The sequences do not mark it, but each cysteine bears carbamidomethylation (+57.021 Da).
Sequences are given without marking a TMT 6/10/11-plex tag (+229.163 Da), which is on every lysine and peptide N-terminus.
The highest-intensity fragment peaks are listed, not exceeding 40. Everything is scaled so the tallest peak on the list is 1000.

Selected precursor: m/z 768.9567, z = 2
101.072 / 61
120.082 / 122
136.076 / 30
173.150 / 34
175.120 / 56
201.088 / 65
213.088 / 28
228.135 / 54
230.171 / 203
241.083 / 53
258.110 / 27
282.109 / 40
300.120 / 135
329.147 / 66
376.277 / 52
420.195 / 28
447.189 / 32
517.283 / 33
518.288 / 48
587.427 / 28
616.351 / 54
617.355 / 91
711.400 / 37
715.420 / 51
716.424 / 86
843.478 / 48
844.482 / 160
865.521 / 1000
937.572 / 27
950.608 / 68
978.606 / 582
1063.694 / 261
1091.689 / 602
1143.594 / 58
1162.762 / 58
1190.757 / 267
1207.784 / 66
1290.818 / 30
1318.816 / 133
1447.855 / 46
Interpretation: KYDLIVQEA (confidence 99%)
PTMs: only the fixed ones; Calculated monoisotopic mass: 1535.8965 Da; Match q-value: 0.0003; Protein match: Hypothetical outer membrane protein (H16_A2046, Q0KA25); Organism: Cupriavidus necator; Measured neutral mass: 1535.899 Da; Termini: one end was not made by the enzyme; Stretches of unproven order: Y2-D3
Fragment matches:
  587.427 b_1
  865.521 b_3
  978.606 b_4
  1091.689 b_5
  1190.757 b_6
  1318.816 b_7
  1447.855 b_8
  201.088 y_2-18
  329.147 y_3-18
  950.608 a_4
  1063.694 a_5
  1162.762 a_6
  1290.818 a_7
  228.135 int(VQ)
  258.110 int(QE)
  101.072 immonium Q
  136.076 immonium Y
  230.171 intact tag

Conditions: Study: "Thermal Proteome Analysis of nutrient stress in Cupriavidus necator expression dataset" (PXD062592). Taxon: Cupriavidus necator H16. The sample: strain: H16; material: cells. Proteolysis: trypsin. These spectra were measured on Q Exactive. These are deconvoluted peaks, so an ion of higher charge, the precursor included, can appear at its 1+ m/z.